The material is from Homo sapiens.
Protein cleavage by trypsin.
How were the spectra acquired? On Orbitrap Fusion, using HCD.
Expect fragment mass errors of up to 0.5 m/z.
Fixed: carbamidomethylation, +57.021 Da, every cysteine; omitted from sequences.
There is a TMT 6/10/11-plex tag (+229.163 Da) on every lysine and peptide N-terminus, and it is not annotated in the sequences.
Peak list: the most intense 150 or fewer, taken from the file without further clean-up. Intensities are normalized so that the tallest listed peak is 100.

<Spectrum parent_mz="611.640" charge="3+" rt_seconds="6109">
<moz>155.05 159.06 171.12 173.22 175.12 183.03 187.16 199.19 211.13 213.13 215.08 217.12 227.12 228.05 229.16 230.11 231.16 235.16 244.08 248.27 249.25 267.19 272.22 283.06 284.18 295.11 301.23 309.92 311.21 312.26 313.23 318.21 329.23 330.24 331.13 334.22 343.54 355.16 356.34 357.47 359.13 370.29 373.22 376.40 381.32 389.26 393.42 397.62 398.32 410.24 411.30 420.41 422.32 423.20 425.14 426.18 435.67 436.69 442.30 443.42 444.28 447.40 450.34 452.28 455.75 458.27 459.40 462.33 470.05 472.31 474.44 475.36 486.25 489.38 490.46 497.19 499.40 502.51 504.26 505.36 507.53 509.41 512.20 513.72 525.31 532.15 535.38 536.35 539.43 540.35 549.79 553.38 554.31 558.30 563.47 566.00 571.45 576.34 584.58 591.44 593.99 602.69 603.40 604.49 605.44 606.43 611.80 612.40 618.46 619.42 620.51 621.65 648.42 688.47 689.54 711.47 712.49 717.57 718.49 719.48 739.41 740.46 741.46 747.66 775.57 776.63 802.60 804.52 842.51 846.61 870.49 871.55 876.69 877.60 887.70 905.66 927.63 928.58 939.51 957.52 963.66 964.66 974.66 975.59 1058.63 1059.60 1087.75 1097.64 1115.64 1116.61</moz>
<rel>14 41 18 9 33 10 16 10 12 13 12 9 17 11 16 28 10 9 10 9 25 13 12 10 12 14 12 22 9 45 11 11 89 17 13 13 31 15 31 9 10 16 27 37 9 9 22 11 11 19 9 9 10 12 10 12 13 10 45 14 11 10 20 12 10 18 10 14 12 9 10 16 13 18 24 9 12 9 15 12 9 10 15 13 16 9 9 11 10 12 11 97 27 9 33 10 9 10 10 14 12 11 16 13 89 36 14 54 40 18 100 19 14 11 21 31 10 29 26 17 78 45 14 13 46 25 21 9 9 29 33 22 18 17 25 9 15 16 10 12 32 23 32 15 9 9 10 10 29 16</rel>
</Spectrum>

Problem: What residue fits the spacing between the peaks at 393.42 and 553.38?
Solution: The difference is 159.96, which corresponds to cysteine (C) with carbamidomethylation, residue mass 160.03.

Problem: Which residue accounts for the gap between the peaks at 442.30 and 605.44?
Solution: Delta = 163.14; match: tyrosine (Y) (residue mass 163.06).

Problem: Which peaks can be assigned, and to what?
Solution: 175.12 [y1] | 329.23 [y3] | 442.30 [y4] | 605.44 [y5] | 775.57 [y7] | 963.66 [y9] | 393.42 [b1] | 553.38 [b2] | 739.41 [b3] | 870.49 [b4] | 957.52 [b5] | 1058.63 [b6] | 1115.64 [b7] | 558.30 [b7++] | 312.26 [y3-NH3] | 535.38 [b2-H2O] | 939.51 [b5-H2O] | 711.47 [a3] | 159.06 [imm(W)] | 443.42 [y4 13C] | 554.31 [b2 13C] | 606.43 [y5 13C] | 740.46 [b3 13C] | 776.63 [y7 13C] | 871.55 [b4 13C] | 964.66 [y9 13C] | 1116.61 [b7 13C]

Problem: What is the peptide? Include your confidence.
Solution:
- YCWMSTGLYIPGR: confident

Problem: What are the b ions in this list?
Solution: b1, b2, b3, b4, b5, b6 and b7.